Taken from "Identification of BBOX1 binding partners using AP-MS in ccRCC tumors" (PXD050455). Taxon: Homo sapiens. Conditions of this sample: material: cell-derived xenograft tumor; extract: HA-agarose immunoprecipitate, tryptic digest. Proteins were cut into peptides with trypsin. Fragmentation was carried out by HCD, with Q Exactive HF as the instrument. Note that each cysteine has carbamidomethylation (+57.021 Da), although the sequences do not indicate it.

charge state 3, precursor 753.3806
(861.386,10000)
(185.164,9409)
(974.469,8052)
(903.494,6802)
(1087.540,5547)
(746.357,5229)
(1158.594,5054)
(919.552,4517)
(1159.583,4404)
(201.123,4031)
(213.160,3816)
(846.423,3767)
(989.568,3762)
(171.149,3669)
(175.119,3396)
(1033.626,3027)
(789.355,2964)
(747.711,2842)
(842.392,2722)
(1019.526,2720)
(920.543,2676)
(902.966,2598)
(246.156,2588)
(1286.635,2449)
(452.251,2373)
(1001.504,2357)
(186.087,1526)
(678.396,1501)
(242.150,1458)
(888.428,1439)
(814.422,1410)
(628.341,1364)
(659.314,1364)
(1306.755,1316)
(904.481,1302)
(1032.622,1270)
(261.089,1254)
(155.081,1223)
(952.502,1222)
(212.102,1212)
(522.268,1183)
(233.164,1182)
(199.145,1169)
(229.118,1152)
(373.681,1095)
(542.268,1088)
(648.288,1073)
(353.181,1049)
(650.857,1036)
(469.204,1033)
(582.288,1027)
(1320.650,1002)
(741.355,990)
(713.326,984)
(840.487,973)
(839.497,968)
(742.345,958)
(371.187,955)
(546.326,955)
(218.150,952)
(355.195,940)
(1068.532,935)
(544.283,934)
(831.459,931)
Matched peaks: 175.119 (y1), 246.156 (y2), 373.681 (y6^2), 469.204 (b4-NH3), 522.268 (y4), 542.268 (b9-NH3^2), 544.283 (y9^2), 582.288 (b5-NH3), 659.314 (y5), 713.326 (b6-NH3), 746.357 (y6), 747.711 (precursor-NH3^3), 861.386 (y7), 974.469 (y8), 1087.540 (y9), 1158.594 (y10), 1286.635 (y11)
Likeliest peptide: QNKDLMELQALIDSHFEAR
Est. probability: 99%
Could also be: none found
Modified residues: none | Calculated mass: 2257.1161 Da | Backbone bonds with an ion: 10 of 18 | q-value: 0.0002 | From protein: Troponin T, fast skeletal muscle (TNNT3, P45378) | Protein positions: 75-93 | Protein's organism: Homo sapiens | Order taken from the database: Q1-L8, F16-E17